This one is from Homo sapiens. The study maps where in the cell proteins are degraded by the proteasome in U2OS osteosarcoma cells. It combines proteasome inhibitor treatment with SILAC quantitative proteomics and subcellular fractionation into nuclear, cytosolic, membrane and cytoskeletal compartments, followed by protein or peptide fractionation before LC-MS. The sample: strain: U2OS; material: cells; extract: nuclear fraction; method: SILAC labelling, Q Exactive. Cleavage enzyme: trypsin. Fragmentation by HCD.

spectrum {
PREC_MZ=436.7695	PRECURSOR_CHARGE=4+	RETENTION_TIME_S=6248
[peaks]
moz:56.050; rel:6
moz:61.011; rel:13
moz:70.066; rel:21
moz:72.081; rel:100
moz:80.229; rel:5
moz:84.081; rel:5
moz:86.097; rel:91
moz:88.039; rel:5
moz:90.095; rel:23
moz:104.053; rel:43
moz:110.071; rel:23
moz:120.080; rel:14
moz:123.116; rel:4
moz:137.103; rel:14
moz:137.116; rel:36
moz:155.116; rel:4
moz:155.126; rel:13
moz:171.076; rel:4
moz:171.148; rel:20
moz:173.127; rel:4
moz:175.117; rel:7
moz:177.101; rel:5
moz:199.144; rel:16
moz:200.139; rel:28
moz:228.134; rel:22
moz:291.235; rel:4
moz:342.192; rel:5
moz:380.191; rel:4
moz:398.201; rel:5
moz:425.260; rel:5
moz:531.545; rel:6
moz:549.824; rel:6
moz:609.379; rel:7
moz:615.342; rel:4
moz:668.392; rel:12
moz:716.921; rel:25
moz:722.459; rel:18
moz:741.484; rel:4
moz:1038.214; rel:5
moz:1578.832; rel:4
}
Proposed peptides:
#1 VVIPTERNLLALIHR (0.99)
Mods: none
Calculated mass: 1743.0519 Da
Mass error: -1.7 ppm
Backbone bonds with an ion: 7 of 14
Source protein: U2 snRNP-associated SURP motif-containing protein (U2SURP, O15042)
Position in protein: 419-433
Organism: Homo sapiens
Measured neutral mass: 1743.049 Da
Fragment assignments: y1 +R = 175.117; y3 +IH = 425.260; y5 +AL = 609.379; y6 +L = 722.459; y11(2+) = 668.392; y12(2+) +P = 716.921; b2 +VV = 199.144; a2 = 171.148; int. NL-CO = 200.139; int. NL = 228.134; Imm-P = 70.066; Imm-V = 72.081; Imm-L/I = 86.097; Imm-H = 110.071